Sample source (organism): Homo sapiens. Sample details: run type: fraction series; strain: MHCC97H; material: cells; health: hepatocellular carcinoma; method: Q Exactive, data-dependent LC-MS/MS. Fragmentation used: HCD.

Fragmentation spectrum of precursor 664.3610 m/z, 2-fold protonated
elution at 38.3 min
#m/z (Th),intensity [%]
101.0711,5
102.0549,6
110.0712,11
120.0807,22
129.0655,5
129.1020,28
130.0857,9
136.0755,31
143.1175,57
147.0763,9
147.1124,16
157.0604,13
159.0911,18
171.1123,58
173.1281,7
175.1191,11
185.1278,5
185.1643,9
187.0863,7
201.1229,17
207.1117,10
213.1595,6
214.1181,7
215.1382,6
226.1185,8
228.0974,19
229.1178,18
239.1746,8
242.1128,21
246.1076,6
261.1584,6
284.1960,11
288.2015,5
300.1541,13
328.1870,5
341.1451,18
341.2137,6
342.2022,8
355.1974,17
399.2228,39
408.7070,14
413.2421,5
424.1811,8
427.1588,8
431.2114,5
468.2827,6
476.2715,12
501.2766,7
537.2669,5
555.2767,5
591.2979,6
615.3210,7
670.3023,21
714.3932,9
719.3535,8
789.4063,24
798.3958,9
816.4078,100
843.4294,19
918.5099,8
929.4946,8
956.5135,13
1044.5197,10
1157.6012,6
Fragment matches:
* 147.11 = y1 +K
* 476.27 = y4 +TLD
* 591.30 = y5 +D
* 719.35 = y7 +GA
* 816.41 = y8 +P
* 408.71 = y8(2+)
* 929.49 = y9 +I
* 1044.52 = y10 +D
* 1157.60 = y11 +I
* 171.11 = b2 +AV
* 284.20 = b3 +I
* 399.22 = b4 +D
* 129.10 = y1-H2O
* 130.09 = y1-NH3
* 798.40 = y8-H2O
* 143.12 = a2
* 101.07 = internal GA-CO
* 129.07 = internal GA
* 185.16 = internal VI-CO
* 201.12 = internal ID-CO
* 213.16 = internal VI
* 215.14 = internal TL
* 226.12 = internal PGA
* 229.12 = internal ID
* 328.19 = internal VID
* 341.15 = internal PGAD
* 342.20 = internal IDI
* 555.28 = internal PGADTL
Top candidate: AVIDIPGADTLDK, 99%
Modified residues: none; Elemental formula: C58H98N14O21; Precursor error: +3.3 ppm; Explained intensity: 55%; Precursor neutral mass: 1326.707 Da